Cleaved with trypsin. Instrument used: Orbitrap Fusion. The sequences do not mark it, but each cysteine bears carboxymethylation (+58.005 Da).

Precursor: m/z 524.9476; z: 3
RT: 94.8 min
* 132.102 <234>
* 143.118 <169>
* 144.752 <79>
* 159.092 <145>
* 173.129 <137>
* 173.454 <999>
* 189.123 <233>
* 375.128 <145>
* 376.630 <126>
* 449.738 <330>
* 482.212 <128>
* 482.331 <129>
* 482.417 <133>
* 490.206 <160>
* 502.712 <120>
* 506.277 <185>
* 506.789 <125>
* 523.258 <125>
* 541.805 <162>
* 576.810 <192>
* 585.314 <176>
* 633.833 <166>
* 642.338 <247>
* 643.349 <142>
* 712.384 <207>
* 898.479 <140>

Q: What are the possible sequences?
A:
1. VTAFRHWIASNTGI	secure

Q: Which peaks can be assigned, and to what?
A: {"y1": 132.10, "imm(W)": 159.09, "a2": 173.13, "y2": 189.12, "b7++": 449.74, "b8++": 506.28, "b9++": 541.81, "b10-NH3++": 576.81, "b10++": 585.31, "b11-NH3++": 633.83, "b11++": 642.34, "b6": 712.38, "b7": 898.48}

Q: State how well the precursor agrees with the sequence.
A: Theory gives m/z 524.9476; the error is then +0.1 ppm.

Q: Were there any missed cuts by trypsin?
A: The peptide has 1, after R5.